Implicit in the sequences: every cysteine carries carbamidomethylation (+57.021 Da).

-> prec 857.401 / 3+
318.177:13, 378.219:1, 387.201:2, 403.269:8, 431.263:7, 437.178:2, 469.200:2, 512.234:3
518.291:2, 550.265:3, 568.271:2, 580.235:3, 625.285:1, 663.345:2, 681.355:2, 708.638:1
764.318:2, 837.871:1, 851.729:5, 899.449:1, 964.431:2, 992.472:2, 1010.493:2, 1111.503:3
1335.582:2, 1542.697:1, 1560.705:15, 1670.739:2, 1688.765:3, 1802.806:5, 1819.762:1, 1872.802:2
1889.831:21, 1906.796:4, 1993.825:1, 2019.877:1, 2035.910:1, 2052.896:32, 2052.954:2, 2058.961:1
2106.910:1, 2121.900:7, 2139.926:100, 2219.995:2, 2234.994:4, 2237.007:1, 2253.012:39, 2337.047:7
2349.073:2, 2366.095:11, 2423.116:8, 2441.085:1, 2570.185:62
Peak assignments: y4 at 512.234; y6 +HD at 764.318; y8 +SL at 964.431; y9 +F at 1111.503; y11 +SH at 1335.582; y13 +PQ at 1560.705; y14 +Q at 1688.765; y15 +N at 1802.806; y16 +S at 1889.831; y17 +Y at 2052.896; y18 +S at 2139.926; y19 +I at 2253.012; y20 +L at 2366.095; y21 +G at 2423.116; b3 +FGL at 318.177; b4 +I at 431.263; b5 +S at 518.291; b6 +Y at 681.355; b9 +SNQ at 1010.493; b18 at 2058.961; b20 +YD at 2337.047; y13-H2O at 1542.697; y14-H2O at 1670.739; y16-NH3 at 1872.802; y18-H2O at 2121.900; y19-H2O at 2234.994; y20-NH3 at 2349.073; b6-H2O at 663.345; b9-H2O at 992.472; a4 at 403.269; precursor-NH3^3 at 851.729; precursor at 2570.185
Proposed peptides:
- FGLISYSNQPQSHFSLHDYDSK, 99%
Modifications: none | Calculated monoisotopic mass: 2569.1874 Da | From protein: VWFA domain-containing protein (A0A8C9XHF1) | Residues: 1032-1053 | Observed mass: 2569.181 Da

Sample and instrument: Protease: trypsin. These spectra were measured on timsTOF Pro.